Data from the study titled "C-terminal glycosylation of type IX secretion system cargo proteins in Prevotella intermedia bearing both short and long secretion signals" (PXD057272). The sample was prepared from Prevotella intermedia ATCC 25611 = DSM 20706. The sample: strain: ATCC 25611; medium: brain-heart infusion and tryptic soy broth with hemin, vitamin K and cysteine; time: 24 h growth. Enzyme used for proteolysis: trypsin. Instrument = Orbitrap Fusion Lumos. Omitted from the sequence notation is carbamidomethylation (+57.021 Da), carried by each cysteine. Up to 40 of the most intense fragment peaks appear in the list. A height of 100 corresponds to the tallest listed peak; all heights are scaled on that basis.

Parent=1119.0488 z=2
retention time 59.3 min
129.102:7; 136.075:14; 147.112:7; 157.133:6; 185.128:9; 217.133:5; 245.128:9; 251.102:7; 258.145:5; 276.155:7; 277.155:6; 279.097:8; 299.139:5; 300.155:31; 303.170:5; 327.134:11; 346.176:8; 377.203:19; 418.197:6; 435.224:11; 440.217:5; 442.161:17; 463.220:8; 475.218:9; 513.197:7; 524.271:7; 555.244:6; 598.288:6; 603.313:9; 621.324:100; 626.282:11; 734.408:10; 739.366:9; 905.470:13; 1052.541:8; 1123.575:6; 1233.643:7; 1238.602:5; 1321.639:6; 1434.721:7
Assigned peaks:
147.112: y(1) +K
276.155: y(2) +E
377.203: y(3) +T
524.271: y(4) +F
621.324: y(5) +P
734.408: y(6) +I
905.470: y(8) +GN
1052.541: y(9) +F
1123.575: y(10) +A
1238.602: y(11) +D
185.128: b(2) +AL
300.155: b(3) +D
463.220: b(4) +Y
626.282: b(5) +Y
739.366: b(6) +L
129.102: y(1)-18
258.145: y(2)-18
603.313: y(5)-18
1321.639: y(12)-64
1434.721: y(13)-64
157.133: a(2)
435.224: a(4)
598.288: a(5)
217.133: int PF-28
245.128: int PF
251.102: int DY-28
277.155: int YL
279.097: int DY
299.139: int YY-28
327.134: int YY
346.176: int PFT
440.217: int YYL
442.161: int DYY
475.218: int PFTE
555.244: int LDYY
136.075: imm. Y
Candidate sequences:
- ALDYYLLM[Oxidation]DAFGNIPFTEK, probability 99%
Molecular formula: C105H153N21O31S
Monoisotopic mass: 2236.0762 Da
Precursor mass error: +3.1 ppm
Backbone bonds with an ion: 15 of 18
Measured neutral mass: 2236.083 Da
Order not fixed by the main ion series: A1-L2, L7-M8, G12-N13